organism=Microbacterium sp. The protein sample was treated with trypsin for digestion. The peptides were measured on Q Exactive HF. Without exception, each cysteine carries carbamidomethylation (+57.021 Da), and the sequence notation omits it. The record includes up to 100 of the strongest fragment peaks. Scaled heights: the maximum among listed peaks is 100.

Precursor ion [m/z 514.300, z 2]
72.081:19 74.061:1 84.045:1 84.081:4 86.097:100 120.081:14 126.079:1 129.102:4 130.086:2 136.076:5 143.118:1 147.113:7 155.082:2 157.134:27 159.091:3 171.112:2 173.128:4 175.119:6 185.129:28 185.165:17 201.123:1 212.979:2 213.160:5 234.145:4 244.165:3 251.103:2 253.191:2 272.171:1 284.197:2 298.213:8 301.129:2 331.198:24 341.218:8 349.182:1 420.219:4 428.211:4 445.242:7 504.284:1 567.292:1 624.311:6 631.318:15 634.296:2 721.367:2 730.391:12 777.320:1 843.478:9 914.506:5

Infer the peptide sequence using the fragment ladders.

Precursor m/z = 514.300, charge = 2+, neutral mass = 1026.585 Da.

y ions in order from the C-terminus, measured from water plus a proton (19.018):
y1 147.113: +128.095 = K
y2 234.145: +87.032 = S
y3 331.198: +97.053 = P
y4 445.242: +114.044 = N
y5 631.318: +186.076 = W
y6 730.391: +99.073 = V
y7 843.478: +113.087 = L/I
y8 914.506: +71.028 = A
Between the last y ion and the whole peptide (MH+): 113.09 = L/I

b ions in order from the N-terminus, measured from a proton (1.007):
b2 185.129: +184.122 = tentatively A + L/I, order unknown
b3 298.213: +113.084 = L/I

Calculated mass 1026.586 Da; matched peptide LAIVWNPSK. The steps do not tell L from I, so the letters chosen there are not shown by the ladders.

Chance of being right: 99%
Identified fragments:
mz,ion
72.08,Imm-V
84.08,Imm-K-NH3
86.10,Imm-L/I
129.10,y1-H2O
130.09,y1-NH3
147.11,y1
157.13,a2
159.09,Imm-W
185.13,b2
185.17,internal IV-CO
213.16,internal IV
234.15,y2
284.20,internal AIV
298.21,b3
301.13,internal WN
331.20,y3
428.21,y4-NH3
445.24,y4
631.32,y5
730.39,y6
843.48,y7
914.51,y8